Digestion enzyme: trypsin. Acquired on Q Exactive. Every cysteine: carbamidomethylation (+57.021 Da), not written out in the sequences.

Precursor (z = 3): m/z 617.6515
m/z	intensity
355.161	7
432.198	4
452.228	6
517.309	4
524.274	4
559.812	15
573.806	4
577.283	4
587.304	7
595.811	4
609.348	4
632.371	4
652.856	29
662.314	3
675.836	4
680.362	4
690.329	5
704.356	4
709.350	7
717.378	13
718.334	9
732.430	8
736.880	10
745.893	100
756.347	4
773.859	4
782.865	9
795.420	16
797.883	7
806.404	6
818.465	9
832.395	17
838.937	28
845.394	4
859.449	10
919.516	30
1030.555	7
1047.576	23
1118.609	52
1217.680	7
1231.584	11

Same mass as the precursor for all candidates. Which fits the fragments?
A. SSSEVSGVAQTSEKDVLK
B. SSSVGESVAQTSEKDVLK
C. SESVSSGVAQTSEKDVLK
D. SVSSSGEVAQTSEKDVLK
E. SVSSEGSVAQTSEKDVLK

Choice B, SSSVGESVAQTSEKDVLK. The b and y ions that match come to 9 for A, 12 for B, 7 for C, 8 for D and 9 for E.

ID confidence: 0.99
Peaks accounted for:
559.812  y(10)++
609.348  y(11)++
652.856  y(12)++
717.378  y(13)++
736.880  y(14)-H2O++
745.893  y(14)++
795.420  y(15)++
818.465  y(7)
838.937  y(16)++
919.516  y(8)
1030.555  y(9)-NH3
1047.576  y(9)
1118.609  y(10)
1217.680  y(11)